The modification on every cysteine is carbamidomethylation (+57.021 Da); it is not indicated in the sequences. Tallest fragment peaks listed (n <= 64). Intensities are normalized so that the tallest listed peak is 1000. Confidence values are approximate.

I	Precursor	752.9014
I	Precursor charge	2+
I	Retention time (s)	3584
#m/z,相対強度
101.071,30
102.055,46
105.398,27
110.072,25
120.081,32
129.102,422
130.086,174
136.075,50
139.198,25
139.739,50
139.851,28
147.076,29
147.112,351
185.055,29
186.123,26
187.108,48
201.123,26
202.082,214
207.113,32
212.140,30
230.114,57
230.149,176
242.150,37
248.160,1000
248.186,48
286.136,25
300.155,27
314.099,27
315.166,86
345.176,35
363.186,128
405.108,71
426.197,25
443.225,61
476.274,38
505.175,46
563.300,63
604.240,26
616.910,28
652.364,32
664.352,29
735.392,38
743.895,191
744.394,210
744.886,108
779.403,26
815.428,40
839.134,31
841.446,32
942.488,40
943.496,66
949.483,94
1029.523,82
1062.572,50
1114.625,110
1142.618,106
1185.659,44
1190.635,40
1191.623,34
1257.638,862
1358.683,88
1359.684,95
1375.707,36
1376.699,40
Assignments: 147.112 is y1, 248.160 is y2, 363.186 is y3, 476.274 is y4, 563.300 is y5, 664.352 is y6, 949.483 is y8, 1062.572 is y9, 1190.635 is y10, 652.364 is y11(2+), 202.082 is b2, 315.166 is b3, 443.225 is b4, 841.446 is b7, 942.488 is b8, 1029.523 is b9, 1142.618 is b10, 1257.638 is b11, 1358.683 is b12, 129.102 is y1-H2O, 130.086 is y1-NH3, 230.149 is y2-H2O, 345.176 is y3-H2O, 185.055 is b2-NH3, 426.197 is b4-NH3, 1114.625 is a10, 743.895 is parent-H2O(2+), 744.394 is parent-NH3(2+), 201.123 is internal-SL, 242.150 is internal-LQ, 101.071 is immonium Q, 102.055 is immonium E, 1359.684 is b12+i
Match: SNLQIRETSLDTK (prob. 0.99)
Chemical formula: C62H109N19O24 | Mass error: -0.7 ppm | Cleavages seen: 10 of 12 | Protein match: Glial fibrillary acidic protein (GFAP, P14136) | Residues: 385-397 | Taxon: Homo sapiens | Peptide ends: one end was not made by the enzyme | Order not fixed by the main ion series: S1-N2, R6-E7

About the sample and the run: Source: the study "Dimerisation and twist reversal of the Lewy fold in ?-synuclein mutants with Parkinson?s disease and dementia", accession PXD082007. This sample is of Homo sapiens origin. Sample conditions: material: brain; extract: sarkosyl-insoluble fraction; method: label-free LC-MS/MS, Q Exactive Plus. Cleaved with trypsin. The method of fragmentation was HCD.